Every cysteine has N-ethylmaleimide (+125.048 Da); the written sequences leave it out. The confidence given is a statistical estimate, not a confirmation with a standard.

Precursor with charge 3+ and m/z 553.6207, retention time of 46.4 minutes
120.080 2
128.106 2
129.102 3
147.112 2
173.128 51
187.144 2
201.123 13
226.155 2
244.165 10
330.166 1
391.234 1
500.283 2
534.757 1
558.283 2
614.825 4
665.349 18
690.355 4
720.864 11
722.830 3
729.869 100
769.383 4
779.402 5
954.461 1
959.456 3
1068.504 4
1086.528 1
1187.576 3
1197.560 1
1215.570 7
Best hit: TVETIRPGDGQNFPK, probability 99%
PTMs: none; Molecular formula: C72H115N21O24; Precursor mass error: -1.3 ppm; Backbone bonds with an ion: 10 of 14; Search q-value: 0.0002; Neutral mass: 1657.840 Da; Stretches of unproven order: P7-D9, G10-N12
Ion assignments:
120.080 2 F immonium
128.106 2 none
129.102 3 y1-H2O+
147.112 2 y1+
173.128 51 a2+
187.144 2 none
201.123 13 b2+
226.155 2 y2-H2O+
244.165 10 y2+
330.166 1 b3+
391.234 1 y3+
500.283 2 internal ETIR
534.757 1 none
558.283 2 y10++
614.825 4 y11++
665.349 18 y12++
690.355 4 y6+
720.864 11 y13-H2O++
722.830 3 none
729.869 100 y13++
769.383 4 none
779.402 5 y14++
954.461 1 none
959.456 3 y9+
1068.504 4 none
1086.528 1 none
1187.576 3 none
1197.560 1 none
1215.570 7 none

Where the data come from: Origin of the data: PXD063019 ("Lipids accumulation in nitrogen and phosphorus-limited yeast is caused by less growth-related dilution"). The study covers Yarrowia lipolytica and Rhodotorula toruloides. The sample: strain: IFO0880; material: cells; method: label-free data-dependent acquisition, Orbitrap Fusion Lumos. The digest was prepared with trypsin. Fragmentation was done with HCD.